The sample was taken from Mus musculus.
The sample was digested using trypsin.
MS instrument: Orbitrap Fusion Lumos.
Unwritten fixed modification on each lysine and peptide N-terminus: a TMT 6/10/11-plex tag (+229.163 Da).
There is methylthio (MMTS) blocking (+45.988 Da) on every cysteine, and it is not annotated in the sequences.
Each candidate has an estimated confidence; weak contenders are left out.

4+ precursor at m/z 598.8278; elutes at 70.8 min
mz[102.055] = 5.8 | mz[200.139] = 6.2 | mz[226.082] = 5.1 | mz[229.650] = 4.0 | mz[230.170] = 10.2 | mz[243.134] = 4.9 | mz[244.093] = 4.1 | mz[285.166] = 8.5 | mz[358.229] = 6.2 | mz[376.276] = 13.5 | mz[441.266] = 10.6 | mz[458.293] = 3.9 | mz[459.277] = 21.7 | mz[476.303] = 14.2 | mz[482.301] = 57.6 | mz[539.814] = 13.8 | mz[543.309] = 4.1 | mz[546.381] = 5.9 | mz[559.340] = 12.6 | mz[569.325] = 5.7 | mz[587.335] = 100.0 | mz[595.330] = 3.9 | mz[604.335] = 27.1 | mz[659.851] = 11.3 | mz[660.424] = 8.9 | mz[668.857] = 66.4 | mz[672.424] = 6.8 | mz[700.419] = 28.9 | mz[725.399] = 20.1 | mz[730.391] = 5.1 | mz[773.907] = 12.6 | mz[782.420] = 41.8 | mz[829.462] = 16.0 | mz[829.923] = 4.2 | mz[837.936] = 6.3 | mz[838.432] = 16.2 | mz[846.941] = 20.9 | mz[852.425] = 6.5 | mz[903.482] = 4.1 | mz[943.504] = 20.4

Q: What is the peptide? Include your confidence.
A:
#1 AGTQIENIEEDFRNGLK, probability 0.99

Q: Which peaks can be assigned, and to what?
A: immonium E at 102.055, int EN-H2O at 226.082, intact tag at 230.170, int IE at 243.134, int EN at 244.093, b2 at 358.229, y1 at 376.276, b3-H2O at 441.266, b3 at 459.277, y6 2+ at 482.301, y7 2+ at 539.814, y3 at 546.381, a4 at 559.340, b4-H2O at 569.325, b4 at 587.335, y8-H2O 2+ at 595.330, y8 2+ at 604.335, y9-H2O 2+ at 659.851, y4 at 660.424, y9 2+ at 668.857, a5 at 672.424, b5 at 700.419, y10 2+ at 725.399, y11-NH3 2+ at 773.907, y11 2+ at 782.420, b6 at 829.462, y12-H2O 2+ at 837.936, y12-NH3 2+ at 838.432, y12 2+ at 846.941, y13 2+ at 903.482, b7 at 943.504

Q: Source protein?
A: Alpha-actinin-2 (Actn2, Q9JI91), residues 55 to 71 (other genes whose proteins hold it: 1).